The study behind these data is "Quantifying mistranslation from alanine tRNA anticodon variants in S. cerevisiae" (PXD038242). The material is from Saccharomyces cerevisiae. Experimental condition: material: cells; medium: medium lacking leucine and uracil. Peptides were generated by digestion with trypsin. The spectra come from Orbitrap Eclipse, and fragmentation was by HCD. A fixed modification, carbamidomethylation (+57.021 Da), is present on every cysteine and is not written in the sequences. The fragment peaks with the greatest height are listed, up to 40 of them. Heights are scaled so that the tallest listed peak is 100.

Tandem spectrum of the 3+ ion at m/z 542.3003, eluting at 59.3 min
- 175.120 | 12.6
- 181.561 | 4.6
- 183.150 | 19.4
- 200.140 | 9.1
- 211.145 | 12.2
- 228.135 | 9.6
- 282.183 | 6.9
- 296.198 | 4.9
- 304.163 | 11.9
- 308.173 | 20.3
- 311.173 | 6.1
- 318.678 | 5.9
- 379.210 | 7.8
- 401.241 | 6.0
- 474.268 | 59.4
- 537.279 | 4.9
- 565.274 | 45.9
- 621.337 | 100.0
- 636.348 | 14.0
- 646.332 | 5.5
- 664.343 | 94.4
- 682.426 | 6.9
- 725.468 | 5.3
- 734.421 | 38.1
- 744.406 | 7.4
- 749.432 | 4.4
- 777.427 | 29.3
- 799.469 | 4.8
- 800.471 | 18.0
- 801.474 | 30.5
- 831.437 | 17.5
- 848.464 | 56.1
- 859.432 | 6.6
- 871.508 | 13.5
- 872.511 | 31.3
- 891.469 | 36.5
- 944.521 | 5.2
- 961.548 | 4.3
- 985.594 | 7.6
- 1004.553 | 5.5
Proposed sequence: K[Acetyl]HAGEVLNLFK[Acetyl]ER
Match probability: 90%
Elemental formula: C73H117N21O21
Calculated monoisotopic mass: 1623.8733 Da
Bond coverage: 10 of 12
Species: Saccharomyces cerevisiae
Observed mass: 1623.879 Da
Order not shown by the fragments: K1-H2, G4-E5
Ion assignments:
- 175.120 | 12.6 <y1+>
- 181.561 | 4.6 <unassigned>
- 183.150 | 19.4 <unassigned>
- 200.140 | 9.1 <internal LN-CO>
- 211.145 | 12.2 <unassigned>
- 228.135 | 9.6 <internal LN>
- 282.183 | 6.9 <unassigned>
- 296.198 | 4.9 <unassigned>
- 304.163 | 11.9 <y2+>
- 308.173 | 20.3 <b2+>
- 311.173 | 6.1 <y4++>
- 318.678 | 5.9 <unassigned>
- 379.210 | 7.8 <b3+>
- 401.241 | 6.0 <unassigned>
- 474.268 | 59.4 <y3+>
- 537.279 | 4.9 <a5+>
- 565.274 | 45.9 <b5+>
- 621.337 | 100.0 <y4+>
- 636.348 | 14.0 <a6+>
- 646.332 | 5.5 <b6-H2O+>
- 664.343 | 94.4 <b6+>
- 682.426 | 6.9 <unassigned>
- 725.468 | 5.3 <unassigned>
- 734.421 | 38.1 <y5+>
- 744.406 | 7.4 <unassigned>
- 749.432 | 4.4 <a7+>
- 777.427 | 29.3 <b7+>
- 799.469 | 4.8 <unassigned>
- 800.471 | 18.0 <unassigned>
- 801.474 | 30.5 <unassigned>
- 831.437 | 17.5 <y6-NH3+>
- 848.464 | 56.1 <y6+>
- 859.432 | 6.6 <unassigned>
- 871.508 | 13.5 <unassigned>
- 872.511 | 31.3 <unassigned>
- 891.469 | 36.5 <b8+>
- 944.521 | 5.2 <y7-NH3+>
- 961.548 | 4.3 <y7+>
- 985.594 | 7.6 <unassigned>
- 1004.553 | 5.5 <b9+>